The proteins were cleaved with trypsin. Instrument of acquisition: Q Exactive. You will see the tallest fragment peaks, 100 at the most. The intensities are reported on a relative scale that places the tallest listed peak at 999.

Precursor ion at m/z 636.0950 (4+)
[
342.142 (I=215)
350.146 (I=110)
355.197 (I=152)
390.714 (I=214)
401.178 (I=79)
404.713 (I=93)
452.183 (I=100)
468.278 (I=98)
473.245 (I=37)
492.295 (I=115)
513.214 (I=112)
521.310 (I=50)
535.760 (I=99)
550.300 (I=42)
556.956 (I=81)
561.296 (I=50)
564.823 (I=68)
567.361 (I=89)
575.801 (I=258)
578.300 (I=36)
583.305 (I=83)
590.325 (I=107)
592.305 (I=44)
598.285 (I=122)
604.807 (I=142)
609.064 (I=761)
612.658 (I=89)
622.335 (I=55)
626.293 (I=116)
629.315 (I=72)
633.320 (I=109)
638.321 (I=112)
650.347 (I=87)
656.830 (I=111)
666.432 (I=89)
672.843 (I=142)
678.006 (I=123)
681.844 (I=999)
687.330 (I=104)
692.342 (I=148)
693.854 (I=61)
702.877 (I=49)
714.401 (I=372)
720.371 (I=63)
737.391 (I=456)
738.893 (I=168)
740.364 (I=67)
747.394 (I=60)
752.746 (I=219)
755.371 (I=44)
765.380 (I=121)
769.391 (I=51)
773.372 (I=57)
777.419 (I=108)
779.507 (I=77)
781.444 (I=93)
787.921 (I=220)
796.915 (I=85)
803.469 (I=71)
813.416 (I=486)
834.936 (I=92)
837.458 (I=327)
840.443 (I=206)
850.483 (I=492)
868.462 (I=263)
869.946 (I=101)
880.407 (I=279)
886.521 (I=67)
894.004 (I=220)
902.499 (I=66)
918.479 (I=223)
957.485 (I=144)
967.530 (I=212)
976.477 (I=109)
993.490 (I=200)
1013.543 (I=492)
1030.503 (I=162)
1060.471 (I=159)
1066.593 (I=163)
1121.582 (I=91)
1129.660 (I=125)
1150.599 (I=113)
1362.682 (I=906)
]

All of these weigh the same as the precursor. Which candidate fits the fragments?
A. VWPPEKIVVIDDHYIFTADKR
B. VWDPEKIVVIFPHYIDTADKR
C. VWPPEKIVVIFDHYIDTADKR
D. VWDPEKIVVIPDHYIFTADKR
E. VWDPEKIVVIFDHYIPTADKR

VWDPEKIVVIPDHYIFTADKR, listed as D. The b and y ion matches total 9 for A, 13 for B, 5 for C, 19 for D and 13 for E.

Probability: 99%
Explained peaks: {"681.844": "y11++", "1362.682": "y11", "1013.543": "y8", "850.483": "y7", "737.391": "y6", "714.401": "y18+++", "837.458": "y14++", "868.462": "b7", "575.801": "y9++", "787.921": "y13++", "894.004": "y15++", "752.746": "y19+++", "967.530": "b8", "1066.593": "b9", "355.197": "internal PEK", "672.843": "y11-H2O++", "626.293": "internal PDHYI", "1150.599": "y9", "350.146": "internal PDH", "633.320": "y10++", "590.325": "y5", "401.178": "b3", "720.371": "y6-NH3", "755.371": "b6"}